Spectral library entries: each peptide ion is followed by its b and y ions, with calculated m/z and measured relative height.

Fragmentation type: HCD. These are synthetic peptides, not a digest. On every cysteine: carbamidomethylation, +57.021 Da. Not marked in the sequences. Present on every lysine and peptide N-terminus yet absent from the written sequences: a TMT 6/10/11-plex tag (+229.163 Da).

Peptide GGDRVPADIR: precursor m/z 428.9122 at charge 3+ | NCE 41
	288.203 999 y2
	175.119 480 y1
	459.240 250 b3
	308.174 240 b4^2
	571.320 200 y5
	499.267 180 b8^2
	499.773 100 y9^2
	344.213 70 b2
	474.267 40 y4
	670.388 40 y6
	287.192 30 b1
	357.708 30 b5^2
	441.753 30 b7^2
	286.164 20 y5^2
	403.230 20 y3
	406.235 20 b6^2

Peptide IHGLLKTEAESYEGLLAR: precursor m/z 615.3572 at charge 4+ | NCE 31
	529.346 999 y5
	658.388 799 y6
	775.969 509 b10^2
	517.648 500 b10^3
	819.485 490 b11^2
	450.955 480 b8^3
	474.634 460 b9^3
	546.659 460 b11^3
	908.484 410 y8
	675.929 370 b8^2
	560.884 350 b6^2
	374.258 310 b6^3
	821.452 300 y7
	711.448 270 b9^2
	325.713 220 b4^2
	359.240 220 y3
	1108.563 210 y10
	1037.526 180 y9
	269.171 170 b3^2
	246.156 160 y2
	537.335 150 b3
	644.028 150 b13^3
	848.459 150 y13^2
	901.017 150 b12^2
	175.119 140 y1
	407.941 140 b7^3
	905.001 130 y14^2
	994.049 120 b14^2
	472.324 110 y4
	650.419 100 b4
	382.255 90 b5^2
	480.313 90 b2
	343.254 80 b1
	240.660 70 b2^2
	611.408 70 b7^2
	411.229 50 y7^2
	663.035 40 b14^3
	1237.606 40 y11
	1338.654 40 y12
	641.365 30 y15^3
	965.538 30 b13^2
	990.054 30 y16^2
	236.666 20 y4^2

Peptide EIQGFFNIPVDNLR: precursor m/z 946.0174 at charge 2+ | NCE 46
	359.213 999 b1
	402.246 500 y3
	175.119 450 y1
	657.377 290 b4
	472.297 260 b2
	600.355 220 b3
	804.445 180 b5
	713.394 110 y6
	288.203 80 y2
	1065.557 80 b7
	951.514 50 b6
	517.273 40 y4
	826.478 20 y7
	616.341 10 y5
	940.521 10 y8
	1087.589 10 y9
	1291.679 10 y11

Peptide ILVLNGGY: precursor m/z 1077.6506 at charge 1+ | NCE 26
	555.407 999 b3
	668.491 809 b4
	782.534 659 b5
	456.338 480 b2
	896.577 340 b7
	839.555 310 b6
	343.254 250 b1
	735.404 80 y7
	523.251 40 y5
	410.167 30 y4
	622.320 20 y6

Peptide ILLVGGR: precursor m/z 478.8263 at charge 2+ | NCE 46
	456.338 999 b2
	343.254 709 b1
	175.119 549 y1
	569.422 460 b3
	614.398 210 y6
	289.162 160 y3
	388.230 160 y4
	501.314 130 y5
	232.140 70 y2
	668.491 50 b4
	725.512 30 b5

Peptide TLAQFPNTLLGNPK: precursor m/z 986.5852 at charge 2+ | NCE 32
	473.328 999 y2
	790.466 749 b5
	643.398 699 b4
	1182.704 509 y9
	644.393 480 y4
	515.339 350 b3
	444.302 250 b2
	331.218 190 b1
	757.477 190 y5
	1329.773 190 y10
	1499.842 150 b12
	587.371 130 y3
	1328.778 100 b10
	1215.693 90 b9
	870.561 80 y6
	1102.609 70 b8
	376.276 60 y1
	971.609 60 y7
	1457.831 60 y11
	1528.869 60 y12
	1001.562 40 b7
	1085.652 40 y8
	1385.799 40 b11
	665.390 30 y10^2
	1641.953 30 y13
	591.856 20 y9^2
	887.519 10 b6

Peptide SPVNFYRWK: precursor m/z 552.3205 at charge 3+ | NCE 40
	376.276 999 y1
	513.323 709 b3
	562.355 569 y2
	627.366 529 b4
	317.202 440 b1
	669.880 440 y8^2
	774.435 220 b5
	547.303 140 b7^2
	1142.631 80 y6
	937.498 70 b6
	441.263 60 y4^2
	514.798 60 y5^2
	571.819 50 y6^2
	881.519 50 y4
	1338.752 40 y8
	359.732 30 y3^2
	621.353 30 y7^2

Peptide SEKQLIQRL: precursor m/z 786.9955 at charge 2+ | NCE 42
	522.826 999 b5^2
	466.284 849 b4^2
	579.368 490 b6^2
	446.245 390 b2
	643.398 390 b7^2
	317.202 370 b1
	931.561 310 b4
	1285.788 290 b7
	416.262 250 y3
	288.203 240 y2
	529.346 240 y4
	1044.645 230 b5
	721.448 190 b8^2
	642.430 160 y5
	564.377 150 y7^2
	803.503 150 b3
	770.488 140 y6
	1127.746 130 y7
	1157.729 120 b6
	1256.789 80 y8
	132.102 20 y1

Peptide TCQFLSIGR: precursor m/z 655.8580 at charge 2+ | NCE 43
	175.119 999 y1
	619.307 799 b3
	766.376 609 b4
	331.218 350 b1
	491.249 340 b2
	232.140 300 y2
	432.257 250 y4
	879.460 240 b5
	966.492 210 b6
	345.224 160 y3
	545.341 160 y5
	980.498 150 y8
	692.409 120 y6
	820.468 90 y7
	1079.576 10 b7

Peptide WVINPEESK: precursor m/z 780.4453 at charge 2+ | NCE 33
	416.250 999 b1
	515.318 869 b2
	818.446 679 y5
	742.445 490 b4
	628.402 480 b3
	463.308 370 y2
	932.489 280 y6
	376.276 220 y1
	1045.573 220 y7
	592.350 190 y3
	1144.641 140 y8
	721.393 60 y4
	968.540 40 b6
	1097.583 40 b7
	409.727 30 y5^2
	839.498 10 b5
	1184.615 10 b8

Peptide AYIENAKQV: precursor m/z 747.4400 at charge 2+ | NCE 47
	301.207 999 b1
	464.271 859 b2
	706.397 300 b4
	577.355 270 b3
	820.440 220 b5
	603.403 130 y3
	891.477 90 b6
	674.440 80 y4
	788.483 50 y5
	917.525 40 y6
	624.871 10 b7^2
	1030.609 10 y7

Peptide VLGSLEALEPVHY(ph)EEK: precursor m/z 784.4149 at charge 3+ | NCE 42
	828.503 999 b6
	507.728 979 y5^2
	899.540 969 b7
	586.376 669 b4
	376.276 649 y1
	877.391 589 y4
	634.361 569 y3
	699.460 559 b5
	329.239 539 b1
	505.318 340 y2
	442.323 300 b2
	1012.624 280 b8
	1141.667 270 b9
	1014.450 260 y5
	605.789 200 y7^2
	499.344 190 b3
	1210.571 130 y7
	557.263 80 y6^2
	1113.518 80 y6
	1337.788 60 b11
	1238.719 30 b10

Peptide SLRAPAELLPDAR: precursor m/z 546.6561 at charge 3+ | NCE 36
	246.156 999 y2
	696.906 440 b11^2
	590.866 200 b9^2
	477.782 170 b7^2
	534.324 170 b8^2
	175.119 100 y1
	293.697 80 b3^2
	458.236 60 y4
	571.320 30 y5
	684.404 30 y6
	954.557 30 b7
	981.536 30 y9
	1067.641 30 b8
	229.622 20 y4^2
	329.216 20 b4^2
	813.446 20 y7
	1180.725 20 b9
	317.202 10 b1
	413.261 10 b6^2
	430.286 10 b2
	639.393 10 b10^2
	732.425 10 b12^2
	884.484 10 y8
	1052.573 10 y10